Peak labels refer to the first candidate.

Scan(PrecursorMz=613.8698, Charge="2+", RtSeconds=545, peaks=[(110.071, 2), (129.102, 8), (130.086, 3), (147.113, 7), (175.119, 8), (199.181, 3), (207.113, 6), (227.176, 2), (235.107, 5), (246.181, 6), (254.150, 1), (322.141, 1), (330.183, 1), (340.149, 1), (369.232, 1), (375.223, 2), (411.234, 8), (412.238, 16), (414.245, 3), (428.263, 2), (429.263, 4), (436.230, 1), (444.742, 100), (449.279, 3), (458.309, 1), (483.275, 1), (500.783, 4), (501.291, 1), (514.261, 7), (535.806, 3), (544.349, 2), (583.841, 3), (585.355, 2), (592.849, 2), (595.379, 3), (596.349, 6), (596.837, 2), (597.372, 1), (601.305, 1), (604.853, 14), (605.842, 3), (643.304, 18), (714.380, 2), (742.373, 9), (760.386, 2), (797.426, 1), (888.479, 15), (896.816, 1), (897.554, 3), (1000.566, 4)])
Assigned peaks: 129.102: y1-H2O, 130.086: y1-NH3, 147.113: y1, 199.181: a2, 227.176: b2, 330.183: b3, 449.279: y8²⁺, 500.783: y9²⁺, 544.349: y5, 604.853: p-H2O²⁺, 897.554: y8, 1000.566: y9
Peptide candidates:
1) LICPQKPATKK (90%)
Explained intensity: 17%
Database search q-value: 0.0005
Protein: beta-N-acetylhexosaminidase (Amuc_1032, B2UQX3)
Location: 245-255
Organism: Akkermansia muciniphila
Precursor neutral mass: 1225.725 Da

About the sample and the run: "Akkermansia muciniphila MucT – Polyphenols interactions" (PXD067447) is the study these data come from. Source organism: Akkermansia muciniphila ATCC BAA-835. Experimental condition: strain: MucT (ATCC BAA-835); material: cells; medium: basal medium; treatment: vehicle control; time: 21 h. Cleaved with trypsin. Peptides were fragmented with HCD and the spectra were recorded on Orbitrap Exploris 480.